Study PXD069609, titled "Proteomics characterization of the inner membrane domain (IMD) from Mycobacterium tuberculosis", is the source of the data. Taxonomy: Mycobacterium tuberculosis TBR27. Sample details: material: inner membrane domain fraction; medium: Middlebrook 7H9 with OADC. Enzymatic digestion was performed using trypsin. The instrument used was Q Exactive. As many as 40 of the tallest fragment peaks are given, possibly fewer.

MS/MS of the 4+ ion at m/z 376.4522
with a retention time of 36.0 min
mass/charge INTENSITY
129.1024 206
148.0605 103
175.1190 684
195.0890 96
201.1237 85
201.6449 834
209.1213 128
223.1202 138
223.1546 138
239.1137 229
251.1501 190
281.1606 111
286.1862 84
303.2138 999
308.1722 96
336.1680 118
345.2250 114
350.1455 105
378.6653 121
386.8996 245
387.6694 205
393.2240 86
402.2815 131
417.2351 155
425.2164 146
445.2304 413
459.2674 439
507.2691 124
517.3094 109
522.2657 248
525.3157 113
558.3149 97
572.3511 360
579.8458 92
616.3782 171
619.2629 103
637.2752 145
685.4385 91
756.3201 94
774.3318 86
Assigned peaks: y1 +R (175.12) | y2 +K (303.21) | y3 +V (402.28) | y3^2+ (201.64) | y4 +D (517.31) | y5 +V (616.38) | b2 +HT (239.11) | b5 +WPD (637.28) | b6 +H (774.33) | b6^2+ (387.67) | y2-NH3 (286.19) | b5-H2O (619.26) | b6-H2O (756.32) | b6-H2O^2+ (378.67) | internal PDH (350.15)
Candidate: HTWPDHIVDVKR [99%]
Modified residues: none
Molecular formula: C68H103N21O18
Theoretical neutral mass: 1501.7790 Da
Explained intensity: 50%
Protein: Esterase (lipO, A0A655I1V3)
Precursor neutral mass: 1501.780 Da
Probably co-isolated: HLGHLLNAVR/3 at m/z 377.22, with b2 (251.15) | b3 (308.17) | y3 (345.23) | b4 (445.23) | y4 (459.27) | b5 (558.31) | y5 (572.35) | y6 (685.44)